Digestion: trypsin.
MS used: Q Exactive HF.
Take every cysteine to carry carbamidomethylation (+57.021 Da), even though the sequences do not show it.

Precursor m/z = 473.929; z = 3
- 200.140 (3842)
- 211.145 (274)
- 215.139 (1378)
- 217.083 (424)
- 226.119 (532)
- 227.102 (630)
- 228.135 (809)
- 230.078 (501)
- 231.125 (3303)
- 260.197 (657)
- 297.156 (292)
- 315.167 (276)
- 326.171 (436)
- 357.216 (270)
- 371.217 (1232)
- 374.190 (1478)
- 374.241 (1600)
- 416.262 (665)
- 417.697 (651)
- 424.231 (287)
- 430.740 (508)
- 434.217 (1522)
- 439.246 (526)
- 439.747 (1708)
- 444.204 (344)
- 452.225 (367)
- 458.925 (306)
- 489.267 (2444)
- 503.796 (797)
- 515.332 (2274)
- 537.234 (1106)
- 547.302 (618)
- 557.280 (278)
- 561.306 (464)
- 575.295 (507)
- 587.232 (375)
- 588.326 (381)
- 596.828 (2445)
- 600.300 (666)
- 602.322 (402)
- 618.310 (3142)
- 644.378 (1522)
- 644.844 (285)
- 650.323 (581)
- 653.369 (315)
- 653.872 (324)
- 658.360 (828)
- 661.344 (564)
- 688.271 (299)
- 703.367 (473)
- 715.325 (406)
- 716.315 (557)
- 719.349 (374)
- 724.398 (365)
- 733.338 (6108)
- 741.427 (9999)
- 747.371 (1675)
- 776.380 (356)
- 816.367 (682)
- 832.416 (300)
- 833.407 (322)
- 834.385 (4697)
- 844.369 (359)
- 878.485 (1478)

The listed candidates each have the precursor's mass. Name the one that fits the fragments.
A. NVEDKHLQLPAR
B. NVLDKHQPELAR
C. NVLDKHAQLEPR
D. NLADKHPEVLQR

NLADKHPEVLQR, listed as D. Matching b and y ions: 1 for A, 2 for B, 2 for C and 12 for D.

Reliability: 99%
Peaks accounted for:
741.43	y6
200.14	a2
596.83	y10 2+
515.33	y4
439.75	y7 2+
644.38	y5
878.49	y7
371.22	y6 2+
228.14	b2
503.80	y8 2+
416.26	y3
661.34	b6-H2O
430.74	y7-H2O 2+
561.31	y9 2+
326.17	int(PEV)
452.23	int(ADKH)
724.40	y6-NH3
653.87	y11 2+ isotope
653.37	y11 2+
315.17	int(ADK)